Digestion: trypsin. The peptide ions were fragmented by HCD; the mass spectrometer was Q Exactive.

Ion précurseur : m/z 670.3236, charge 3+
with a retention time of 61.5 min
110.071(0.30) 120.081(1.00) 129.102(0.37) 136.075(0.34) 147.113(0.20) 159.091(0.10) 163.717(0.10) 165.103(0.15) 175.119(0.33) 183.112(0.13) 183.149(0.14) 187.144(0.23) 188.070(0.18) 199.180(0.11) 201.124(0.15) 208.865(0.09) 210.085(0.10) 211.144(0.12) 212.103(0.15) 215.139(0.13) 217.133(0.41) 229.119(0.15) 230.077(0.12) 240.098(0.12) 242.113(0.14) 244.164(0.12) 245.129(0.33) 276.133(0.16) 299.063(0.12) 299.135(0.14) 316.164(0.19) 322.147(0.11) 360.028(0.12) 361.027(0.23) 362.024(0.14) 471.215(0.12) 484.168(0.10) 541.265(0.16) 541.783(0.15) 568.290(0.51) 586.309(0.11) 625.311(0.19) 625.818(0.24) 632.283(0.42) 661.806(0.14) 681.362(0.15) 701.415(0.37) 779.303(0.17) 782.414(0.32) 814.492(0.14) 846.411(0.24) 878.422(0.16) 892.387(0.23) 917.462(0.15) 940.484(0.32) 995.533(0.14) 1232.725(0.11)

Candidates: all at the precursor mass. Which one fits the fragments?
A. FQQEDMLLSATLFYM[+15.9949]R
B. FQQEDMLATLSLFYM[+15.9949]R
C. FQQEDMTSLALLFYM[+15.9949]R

Choose A, FQQEDMLLSATLFYM[+15.9949]R.

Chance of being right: 99%
Ions assigned: F immonium 120.081, Y immonium 136.075, y1 175.119, b2 276.133, y4-CH4SO 568.290, y4 632.283, y11++ 681.362, b6 779.303, y6-CH4SO 782.414, y6 846.411, b7 892.387, y7 917.462, y8-CH4SO 940.484